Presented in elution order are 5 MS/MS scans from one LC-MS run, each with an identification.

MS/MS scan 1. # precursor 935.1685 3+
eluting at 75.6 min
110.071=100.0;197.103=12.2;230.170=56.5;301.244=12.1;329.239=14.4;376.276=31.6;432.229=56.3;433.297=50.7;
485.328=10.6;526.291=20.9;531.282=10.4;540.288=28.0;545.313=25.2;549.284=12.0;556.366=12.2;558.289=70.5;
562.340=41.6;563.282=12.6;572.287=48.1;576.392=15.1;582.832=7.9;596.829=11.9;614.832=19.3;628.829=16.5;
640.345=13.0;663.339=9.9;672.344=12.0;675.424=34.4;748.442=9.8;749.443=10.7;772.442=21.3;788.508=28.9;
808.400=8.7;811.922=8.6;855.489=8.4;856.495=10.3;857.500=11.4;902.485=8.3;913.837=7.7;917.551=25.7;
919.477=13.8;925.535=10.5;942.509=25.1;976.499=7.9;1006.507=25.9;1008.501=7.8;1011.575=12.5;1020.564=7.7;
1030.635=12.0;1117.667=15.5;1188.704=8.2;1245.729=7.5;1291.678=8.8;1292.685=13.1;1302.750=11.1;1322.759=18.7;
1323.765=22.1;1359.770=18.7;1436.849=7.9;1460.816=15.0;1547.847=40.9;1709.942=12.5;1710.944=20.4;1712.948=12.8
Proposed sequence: [TMT6plex]-VGVASEM[Oxidation]SHISTGGGASLELLEGK[TMT6plex] [high, 99%]
Formula: C114[13C]8H205N29[15N]2O41S
Backbone bonds with an ion: 21 of 23
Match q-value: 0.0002
Identified fragments: 110.071 -> imm H, 230.170 -> tag ion, 301.244 -> a1, 329.239 -> b1, 376.276 -> y1, 433.297 -> y2, 485.328 -> b3, 545.313 -> y3-NH3, 556.366 -> b4, 562.340 -> y3, 563.282 -> b9-H2O^2, 572.287 -> b9^2, 628.829 -> b10^2, 663.339 -> b11-H2O^2, 672.344 -> b11^2, 675.424 -> y4, 772.442 -> b6, 788.508 -> y5, 808.400 -> b15^2, 855.489 -> b7-CH4SO, 913.837 -> precursor-CH4SO^3, 917.551 -> y6, 919.477 -> b7, 942.509 -> b8-CH4SO, 1006.507 -> b8, 1008.501 -> b19^2, 1030.635 -> y7, 1117.667 -> y8, 1188.704 -> y9, 1245.729 -> y10, 1302.750 -> y11, 1359.770 -> y12, 1460.816 -> y13, 1547.847 -> y14

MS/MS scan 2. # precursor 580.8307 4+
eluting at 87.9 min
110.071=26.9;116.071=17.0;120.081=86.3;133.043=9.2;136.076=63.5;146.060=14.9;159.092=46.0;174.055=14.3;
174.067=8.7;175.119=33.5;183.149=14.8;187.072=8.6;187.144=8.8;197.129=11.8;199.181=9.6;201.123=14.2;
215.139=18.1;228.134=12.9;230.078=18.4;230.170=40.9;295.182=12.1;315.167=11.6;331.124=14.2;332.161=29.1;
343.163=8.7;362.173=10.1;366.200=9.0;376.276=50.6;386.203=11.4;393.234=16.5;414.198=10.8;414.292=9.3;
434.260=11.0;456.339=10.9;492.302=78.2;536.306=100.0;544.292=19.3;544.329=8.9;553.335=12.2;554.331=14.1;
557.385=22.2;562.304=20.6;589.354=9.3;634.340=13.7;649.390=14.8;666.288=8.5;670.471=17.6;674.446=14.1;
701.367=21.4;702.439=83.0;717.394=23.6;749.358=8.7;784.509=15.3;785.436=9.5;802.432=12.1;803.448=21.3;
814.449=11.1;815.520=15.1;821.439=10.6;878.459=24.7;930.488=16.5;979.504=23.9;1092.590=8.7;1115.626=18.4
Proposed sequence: [TMT6plex]-YVPIIADGGLITGGDIC[Carbamidomethyl]K[TMT6plex] [high, 99%]
Formula: C99[13C]8H176N22[15N]2O30S
Backbone bonds with an ion: 13 of 17
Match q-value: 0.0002
Identified fragments: 133.043 -> imm C(cam), 136.076 -> imm Y, 228.134 -> internal GGL, 230.078 -> internal DGG, 230.170 -> tag ion, 331.124 -> internal TGGD, 343.163 -> internal DGGL, 376.276 -> y1, 393.234 -> b1, 492.302 -> b2, 536.306 -> y2, 589.354 -> b3, 649.390 -> y3, 674.446 -> a4, 702.439 -> b4, 815.520 -> b5, 821.439 -> y5, 878.459 -> y6, 979.504 -> y7, 1092.590 -> y8, 1115.626 -> b9

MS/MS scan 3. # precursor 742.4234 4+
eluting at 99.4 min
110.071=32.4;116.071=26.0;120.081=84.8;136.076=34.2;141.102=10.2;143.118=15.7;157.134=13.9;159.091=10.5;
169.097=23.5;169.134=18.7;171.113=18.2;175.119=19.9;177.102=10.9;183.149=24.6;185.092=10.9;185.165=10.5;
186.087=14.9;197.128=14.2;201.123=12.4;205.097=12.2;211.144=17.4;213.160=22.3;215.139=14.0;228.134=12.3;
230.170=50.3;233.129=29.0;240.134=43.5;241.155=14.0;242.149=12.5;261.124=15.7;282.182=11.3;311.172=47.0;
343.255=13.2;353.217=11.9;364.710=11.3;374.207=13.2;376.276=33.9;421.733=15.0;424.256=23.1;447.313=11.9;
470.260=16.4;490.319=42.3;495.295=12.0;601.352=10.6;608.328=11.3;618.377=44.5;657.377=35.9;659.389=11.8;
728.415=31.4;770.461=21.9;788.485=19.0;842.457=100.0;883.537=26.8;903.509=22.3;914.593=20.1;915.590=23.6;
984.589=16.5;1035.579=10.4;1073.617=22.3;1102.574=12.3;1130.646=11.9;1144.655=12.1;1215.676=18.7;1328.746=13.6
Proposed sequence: [TMT6plex]-LADGAANPYLLPAAAIAAGLDGIQNK[TMT6plex] [high, 99%]
Formula: C128[13C]8H222N32[15N]2O39
Backbone bonds with an ion: 13 of 25
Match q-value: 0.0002
Identified fragments: 136.076 -> imm Y, 230.170 -> tag ion, 240.134 -> internal PAA, 242.149 -> internal AGL, 282.182 -> internal LPA, 311.172 -> internal PAAA, 343.255 -> b1, 353.217 -> internal LPAA, 374.207 -> internal PYL, 376.276 -> y1, 424.256 -> internal PAAAI, 490.319 -> y2, 495.295 -> internal PAAAIA, 601.352 -> y3-NH3, 618.377 -> y3, 657.377 -> b5, 728.415 -> b6, 788.485 -> y5, 842.457 -> b7, 903.509 -> y6, 1073.617 -> y8, 1102.574 -> b9, 1144.655 -> y9, 1328.746 -> b11

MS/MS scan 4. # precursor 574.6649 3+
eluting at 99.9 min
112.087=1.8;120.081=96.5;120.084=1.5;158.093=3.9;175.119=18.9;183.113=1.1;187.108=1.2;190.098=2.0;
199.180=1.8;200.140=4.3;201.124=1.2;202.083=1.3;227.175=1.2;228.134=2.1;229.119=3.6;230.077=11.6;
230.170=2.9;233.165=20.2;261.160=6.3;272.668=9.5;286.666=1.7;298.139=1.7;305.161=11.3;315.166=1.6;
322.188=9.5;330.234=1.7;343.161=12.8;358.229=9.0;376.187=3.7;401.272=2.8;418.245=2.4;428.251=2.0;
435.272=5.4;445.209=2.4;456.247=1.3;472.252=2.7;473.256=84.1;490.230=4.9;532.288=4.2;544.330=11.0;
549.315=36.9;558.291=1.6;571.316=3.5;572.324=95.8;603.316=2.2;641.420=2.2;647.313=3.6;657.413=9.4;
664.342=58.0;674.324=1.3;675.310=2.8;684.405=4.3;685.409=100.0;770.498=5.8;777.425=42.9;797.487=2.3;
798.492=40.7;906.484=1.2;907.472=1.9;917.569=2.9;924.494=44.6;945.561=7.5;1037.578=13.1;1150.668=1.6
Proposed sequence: [TMT6plex]-QDVLLFIDNIFR [high, 99%]
Formula: C78[13C]4H129N18[15N]O21
Backbone bonds with an ion: 11 of 11
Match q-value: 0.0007
Identified fragments: 112.087 -> imm R-NH3, 120.081 -> imm F, 158.093 -> y1-NH3, 175.119 -> y1, 199.180 -> internal LL-CO, 200.140 -> internal NI-CO, 201.124 -> internal ID-CO, 202.083 -> internal DN-CO, 227.175 -> internal LL, 228.134 -> internal NI, 229.119 -> internal ID, 230.077 -> internal DN, 230.170 -> tag ion, 233.165 -> internal LF-CO, 261.160 -> internal LF, 305.161 -> y2-NH3, 322.188 -> y2, 330.234 -> a1, 343.161 -> internal IDN, 358.229 -> b1, 376.187 -> internal FID, 418.245 -> y3-NH3, 435.272 -> y3, 456.247 -> internal IDNI, 473.256 -> b2, 490.230 -> internal FIDN, 532.288 -> y4-NH3, 544.330 -> a3, 549.315 -> y4, 572.324 -> b3, 647.313 -> y5-NH3, 657.413 -> a4, 664.342 -> y5, 685.409 -> b4, 770.498 -> a5, 777.425 -> y6, 798.492 -> b5, 906.484 -> y7-H2O, 907.472 -> y7-NH3, 917.569 -> a6, 924.494 -> y7, 945.561 -> b6, 1037.578 -> y8, 1150.668 -> y9

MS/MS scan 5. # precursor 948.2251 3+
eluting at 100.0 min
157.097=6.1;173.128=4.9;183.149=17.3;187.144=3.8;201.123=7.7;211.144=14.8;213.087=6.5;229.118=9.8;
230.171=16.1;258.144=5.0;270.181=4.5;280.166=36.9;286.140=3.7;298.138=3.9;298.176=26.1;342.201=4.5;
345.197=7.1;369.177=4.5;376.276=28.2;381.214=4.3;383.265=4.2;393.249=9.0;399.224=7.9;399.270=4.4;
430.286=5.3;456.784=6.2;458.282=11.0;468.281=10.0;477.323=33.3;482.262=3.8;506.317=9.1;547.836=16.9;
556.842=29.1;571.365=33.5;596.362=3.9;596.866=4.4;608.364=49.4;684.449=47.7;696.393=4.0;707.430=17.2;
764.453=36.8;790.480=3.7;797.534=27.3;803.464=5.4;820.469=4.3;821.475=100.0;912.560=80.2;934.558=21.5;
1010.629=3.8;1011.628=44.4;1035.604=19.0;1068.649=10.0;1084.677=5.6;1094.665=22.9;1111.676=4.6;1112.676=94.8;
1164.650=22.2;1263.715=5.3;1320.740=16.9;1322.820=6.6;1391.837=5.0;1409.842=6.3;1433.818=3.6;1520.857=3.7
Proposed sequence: [TMT6plex]-DILLLDVTPLSLGVETLGGVMTK[TMT6plex] [high, 99%]
Formula: C123[13C]8H226N26[15N]2O38S
Backbone bonds with an ion: 21 of 22
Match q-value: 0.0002
Identified fragments: 157.097 -> internal GV, 173.128 -> internal VT-CO, 183.149 -> internal PL-CO, 201.123 -> internal VT, 211.144 -> internal PL, 229.118 -> internal LD, 230.171 -> tag ion, 258.144 -> internal SLG, 270.181 -> internal LGV, 280.166 -> internal VTP-H2O, 286.140 -> internal GVE, 298.176 -> internal VTP, 342.201 -> internal LLD, 345.197 -> b1, 376.276 -> y1, 399.224 -> internal TPLS, 430.286 -> a2, 458.282 -> b2, 468.281 -> internal PLSLG, 477.323 -> y2, 571.365 -> b3, 608.364 -> y3, 684.449 -> b4, 707.430 -> y4, 764.453 -> y5, 797.534 -> b5, 803.464 -> y6-H2O, 821.475 -> y6, 912.560 -> b6, 934.558 -> y7, 1011.628 -> b7, 1035.604 -> y8, 1084.677 -> a8, 1094.665 -> b8-H2O, 1112.676 -> b8, 1164.650 -> y9, 1263.715 -> y10, 1320.740 -> y11, 1322.820 -> b10, 1391.837 -> b11-H2O, 1409.842 -> b11, 1433.818 -> y12, 1520.857 -> y13

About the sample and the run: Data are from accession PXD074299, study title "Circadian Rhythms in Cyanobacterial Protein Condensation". The sample is from Synechococcus elongatus PCC 7942 = FACHB-805. Recorded for this sample: strain: PCC 7942; time: dawn; extract: soluble supernatant fraction. Enzymatic digestion was performed using trypsin. Mass spectrometer Orbitrap Fusion Lumos, fragmentation HCD.